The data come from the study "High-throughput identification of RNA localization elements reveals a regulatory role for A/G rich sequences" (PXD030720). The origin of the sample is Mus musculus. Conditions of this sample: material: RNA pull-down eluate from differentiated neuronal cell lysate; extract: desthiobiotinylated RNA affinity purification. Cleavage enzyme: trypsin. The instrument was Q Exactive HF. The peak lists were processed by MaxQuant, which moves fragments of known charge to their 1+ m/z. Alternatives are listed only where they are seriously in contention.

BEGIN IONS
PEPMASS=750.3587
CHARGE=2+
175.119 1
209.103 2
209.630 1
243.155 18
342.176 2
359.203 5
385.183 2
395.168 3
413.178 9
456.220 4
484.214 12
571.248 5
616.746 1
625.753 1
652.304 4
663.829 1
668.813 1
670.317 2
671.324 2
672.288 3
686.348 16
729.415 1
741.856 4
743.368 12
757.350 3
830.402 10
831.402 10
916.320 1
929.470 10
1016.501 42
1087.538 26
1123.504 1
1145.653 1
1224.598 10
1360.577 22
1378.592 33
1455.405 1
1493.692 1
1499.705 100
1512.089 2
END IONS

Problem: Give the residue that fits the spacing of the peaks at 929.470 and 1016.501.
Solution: That is a gap of 87.031, so it matches serine (S) (residue mass 87.032).

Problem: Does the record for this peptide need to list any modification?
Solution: The answer is no.

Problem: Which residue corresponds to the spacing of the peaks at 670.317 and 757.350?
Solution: The gap comes to 87.033. The residue that fits is serine (S), residue mass 87.032.

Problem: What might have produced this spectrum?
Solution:
1) SSTHASVSPASEPSR (prob. 99%)

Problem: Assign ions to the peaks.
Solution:
mz,ion
175.119,y(1)
209.103,internal HA
342.176,y(3)-NH3
359.203,y(3)
385.183,a(4)
395.168,b(4)-H2O
413.178,b(4)
456.220,a(5)
484.214,b(5)
571.248,b(6)
652.304,b(7)-H2O
670.317,b(7)
743.368,y(7)
757.350,b(8)
830.402,y(8)
831.402,y(8) M+1
929.470,y(9)
1016.501,y(10)
1087.538,y(11)
1123.504,b(12)-H2O
1224.598,y(12)
1499.705,prec

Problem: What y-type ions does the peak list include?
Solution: y1, y3, y7, y8, y9, y10, y11 and y12.

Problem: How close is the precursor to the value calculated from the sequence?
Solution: Calc. m/z 750.3579, error +1.1 ppm.

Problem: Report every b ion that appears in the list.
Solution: b4, b5, b6, b7 and b8.